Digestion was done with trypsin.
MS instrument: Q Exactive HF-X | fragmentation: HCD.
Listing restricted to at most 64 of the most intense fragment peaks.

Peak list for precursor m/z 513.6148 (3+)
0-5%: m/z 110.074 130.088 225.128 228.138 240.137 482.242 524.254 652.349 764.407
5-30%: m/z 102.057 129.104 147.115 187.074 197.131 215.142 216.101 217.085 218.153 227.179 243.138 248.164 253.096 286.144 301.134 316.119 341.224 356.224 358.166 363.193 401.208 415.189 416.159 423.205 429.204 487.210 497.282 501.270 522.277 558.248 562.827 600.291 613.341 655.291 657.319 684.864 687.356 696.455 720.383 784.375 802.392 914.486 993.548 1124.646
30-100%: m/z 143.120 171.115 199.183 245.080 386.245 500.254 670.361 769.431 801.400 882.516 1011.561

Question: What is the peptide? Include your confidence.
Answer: VADEIEIVGIHDTK (firm, 99%)

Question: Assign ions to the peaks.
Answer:
ion	m/z
a2	143.12
y6	670.36
y7	769.43
b2	171.12
y9	1011.56
y4	500.25
y8	882.52
int. ADE	316.12
y2	248.16
int. DEIE	487.21
int. DEI	358.17
y1	147.12
b3	286.14
y1-H2O	129.10
y3	363.19
int. ADEI	429.20
int. GIHD	423.21
y10	1124.65
b4	415.19
b6	657.32
y5	613.34
y10^2	562.83
y9-H2O	993.55
imm. E	102.06
y13^2	720.38
y12^2	684.86
y9-H2O^2	497.28
int. IEI	356.22
y1-NH3	130.09
y4-H2O	482.24
imm. H	110.07
y6-H2O	652.35
Probable co-eluting peptide: IINWDPAAK (2+, m/z 514.29): y2 218.15, b2 227.18, b3 341.22, y4 386.25, y6 687.36, y7 801.40, y8 914.49